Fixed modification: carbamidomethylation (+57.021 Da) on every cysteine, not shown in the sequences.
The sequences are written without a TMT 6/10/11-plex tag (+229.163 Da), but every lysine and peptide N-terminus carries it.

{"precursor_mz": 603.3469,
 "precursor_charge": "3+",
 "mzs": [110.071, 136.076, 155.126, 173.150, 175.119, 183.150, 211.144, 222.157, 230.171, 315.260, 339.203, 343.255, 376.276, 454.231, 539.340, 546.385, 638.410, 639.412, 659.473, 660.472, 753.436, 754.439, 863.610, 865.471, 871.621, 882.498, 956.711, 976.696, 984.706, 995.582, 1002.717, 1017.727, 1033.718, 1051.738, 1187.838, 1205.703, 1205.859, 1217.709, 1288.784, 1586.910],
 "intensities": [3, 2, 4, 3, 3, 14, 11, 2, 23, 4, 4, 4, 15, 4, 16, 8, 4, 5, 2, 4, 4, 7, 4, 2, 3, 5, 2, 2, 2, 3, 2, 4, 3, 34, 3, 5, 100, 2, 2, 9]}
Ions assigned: 175.119 (y1), 1217.709 (b7), 230.171 (intact tag)
Likeliest peptide: TACAINKVLM[Oxidation]GR [60%]

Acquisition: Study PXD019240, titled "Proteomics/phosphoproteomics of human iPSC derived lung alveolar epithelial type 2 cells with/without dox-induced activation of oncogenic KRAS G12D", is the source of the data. The sample comes from Homo sapiens. Recorded for this sample: strain: iPSC line with NKX2-1 GFP and SFTPC tdTomato reporters; material: iPSC-derived alveolar epithelial type 2 cells; genotype: doxycycline-inducible KRAS G12D in AAVS1; extract: whole proteome; tmt mix: doxycycline vs vehicle. Proteins were digested with trypsin. Instrument of acquisition: Q Exactive HF-X. Fragment peaks have been charge-reduced to 1+ wherever their charge could be determined.